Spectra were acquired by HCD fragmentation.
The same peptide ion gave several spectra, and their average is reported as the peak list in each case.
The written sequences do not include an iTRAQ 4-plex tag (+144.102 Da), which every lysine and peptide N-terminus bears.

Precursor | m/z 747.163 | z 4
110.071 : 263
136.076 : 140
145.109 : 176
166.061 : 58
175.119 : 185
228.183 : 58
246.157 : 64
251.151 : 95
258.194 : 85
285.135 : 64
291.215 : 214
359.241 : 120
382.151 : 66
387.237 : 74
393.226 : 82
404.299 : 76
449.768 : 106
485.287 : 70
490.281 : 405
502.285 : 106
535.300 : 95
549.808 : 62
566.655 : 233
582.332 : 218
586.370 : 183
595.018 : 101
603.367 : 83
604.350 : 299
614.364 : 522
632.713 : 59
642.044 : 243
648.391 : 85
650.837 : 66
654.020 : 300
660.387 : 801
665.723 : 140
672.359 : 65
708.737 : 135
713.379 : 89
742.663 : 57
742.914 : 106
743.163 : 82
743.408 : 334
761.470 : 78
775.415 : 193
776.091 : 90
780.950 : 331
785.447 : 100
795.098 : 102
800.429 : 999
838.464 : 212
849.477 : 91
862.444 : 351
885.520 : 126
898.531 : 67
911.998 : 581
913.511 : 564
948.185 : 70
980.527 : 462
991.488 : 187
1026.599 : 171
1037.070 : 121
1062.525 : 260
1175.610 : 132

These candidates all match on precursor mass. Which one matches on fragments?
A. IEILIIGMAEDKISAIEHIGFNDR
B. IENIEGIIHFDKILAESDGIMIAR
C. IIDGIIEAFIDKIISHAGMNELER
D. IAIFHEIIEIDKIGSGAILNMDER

Selected: B, IENIEGIIHFDKILAESDGIMIAR. b and y ions matched: 3 for A, 34 for B, 4 for C and 2 for D.

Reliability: very strong
Ion assignments:
110.071 → immonium H
145.109 → whole tag
175.119 → y1
246.157 → y2
251.151 → internal-IH
258.194 → b1
285.135 → internal-HF
359.241 → y3
387.237 → b2
490.281 → y4
535.300 → internal-FDK
566.655 → b12(3+)
582.332 → b9(2+)
586.370 → a4
603.367 → y5
604.350 → b13(3+)
614.364 → b4
642.044 → b14(3+)
648.391 → internal-FDKI
654.020 → y16(3+)
660.387 → y6
665.723 → b15(3+)
672.359 → internal-HFDK
708.737 → b16(3+)
713.379 → b11(2+)
742.663 → parent-18(4+)
742.914 → parent-17(4+)
743.163 → parent-17(4+)+i
743.408 → b5
775.415 → y7
776.091 → b18(3+)
780.950 → y13(2+)
795.098 → b19(3+)
800.429 → b6
838.464 → y14(2+)
849.477 → b12(2+)
862.444 → y8
885.520 → a7
911.998 → y15(2+)
913.511 → b7
980.527 → y16(2+)
991.488 → y9
1026.599 → b8
1037.070 → y17(2+)
1062.525 → y10
1175.610 → y11